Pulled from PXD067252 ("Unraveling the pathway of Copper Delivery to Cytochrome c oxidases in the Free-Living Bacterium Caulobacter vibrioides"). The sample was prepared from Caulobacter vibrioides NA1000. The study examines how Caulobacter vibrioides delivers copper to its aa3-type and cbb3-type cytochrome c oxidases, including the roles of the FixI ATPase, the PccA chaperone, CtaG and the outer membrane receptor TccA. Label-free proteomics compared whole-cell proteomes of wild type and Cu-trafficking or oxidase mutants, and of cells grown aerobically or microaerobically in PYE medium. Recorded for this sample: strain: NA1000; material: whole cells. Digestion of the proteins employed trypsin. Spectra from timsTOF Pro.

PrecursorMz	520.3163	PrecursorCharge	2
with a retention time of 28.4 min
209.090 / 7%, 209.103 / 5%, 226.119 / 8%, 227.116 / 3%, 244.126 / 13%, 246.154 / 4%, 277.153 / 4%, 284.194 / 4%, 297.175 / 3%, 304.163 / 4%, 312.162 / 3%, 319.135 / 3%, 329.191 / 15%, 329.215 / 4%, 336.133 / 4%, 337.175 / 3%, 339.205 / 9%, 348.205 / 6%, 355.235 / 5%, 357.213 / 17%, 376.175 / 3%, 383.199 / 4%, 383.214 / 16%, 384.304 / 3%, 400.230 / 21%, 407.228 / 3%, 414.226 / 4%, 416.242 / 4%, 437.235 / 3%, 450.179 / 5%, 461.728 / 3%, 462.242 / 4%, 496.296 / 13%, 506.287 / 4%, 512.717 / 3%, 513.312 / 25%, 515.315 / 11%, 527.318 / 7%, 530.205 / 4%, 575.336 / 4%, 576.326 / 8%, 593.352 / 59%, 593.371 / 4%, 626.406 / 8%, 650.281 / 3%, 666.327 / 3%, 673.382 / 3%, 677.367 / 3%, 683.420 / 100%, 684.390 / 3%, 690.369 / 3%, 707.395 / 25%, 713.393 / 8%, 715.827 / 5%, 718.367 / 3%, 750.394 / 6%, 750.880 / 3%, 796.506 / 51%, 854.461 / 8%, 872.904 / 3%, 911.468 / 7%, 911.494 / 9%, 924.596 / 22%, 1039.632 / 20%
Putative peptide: DKIGLLAPGR (near certain, 99%)
Molecular formula: C46H82N14O13
Error: -0.5 ppm
Bond coverage: 7 of 9
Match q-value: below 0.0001
Organism: Caulobacter vibrioides
Explained peaks:
226.119 → b_2-H2O
244.126 → b_2
284.194 → internal IGL
312.162 → y_3-NH3
329.191 → y_3
329.215 → a_3
339.205 → b_3-H2O
355.235 → internal GLLA
357.213 → b_3
383.199 → y_4-NH3
400.230 → y_4
513.312 → y_5
527.318 → b_5
626.406 → y_6
683.420 → y_7
796.506 → y_8
924.596 → y_9
1039.632 → precursor